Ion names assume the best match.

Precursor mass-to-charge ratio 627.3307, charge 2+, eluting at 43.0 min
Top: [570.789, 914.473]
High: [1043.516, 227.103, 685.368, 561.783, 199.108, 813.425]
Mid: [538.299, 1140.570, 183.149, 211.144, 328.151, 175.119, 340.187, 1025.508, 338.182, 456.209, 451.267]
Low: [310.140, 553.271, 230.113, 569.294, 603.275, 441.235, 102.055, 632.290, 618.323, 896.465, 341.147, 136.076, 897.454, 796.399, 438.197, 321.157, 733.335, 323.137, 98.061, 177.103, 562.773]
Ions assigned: 102.055 (E immonium), 136.076 (Y immonium), 175.119 (y1), 183.149 (a2), 199.108 (internal PE-28), 211.144 (b2), 227.103 (internal PE), 230.113 (internal TQ), 310.140 (internal PET-18), 321.157 (y2-17), 328.151 (internal PET), 338.182 (y2), 340.187 (b3), 441.235 (b4), 451.267 (y3), 456.209 (internal PETQ), 538.299 (y4), 561.783 (y9-18^2+), 569.294 (b5), 570.789 (y9^2+), 603.275 (internal PETQF), 618.323 (p-18^2+), 685.368 (y5), 796.399 (y6-17), 813.425 (y6), 896.465 (y7-18), 897.454 (y7-17), 914.473 (y7), 1025.508 (y8-18), 1043.516 (y8), 1140.570 (y9)
Assignment: LPETQFSLYR
ID confidence: 0.99
Next best: n/a
Modifications: none
Chemical formula: C58H88N14O17
Monoisotopic mass: 1252.6452 Da
Precursor mass error: +1.3 ppm
Cleavages seen: 9 of 9
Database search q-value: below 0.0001

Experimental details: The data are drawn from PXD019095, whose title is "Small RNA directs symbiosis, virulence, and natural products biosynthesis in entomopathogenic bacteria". Species: Photorhabdus laumondii. Digestion was done with trypsin. Mass spectrometer used: Q Exactive.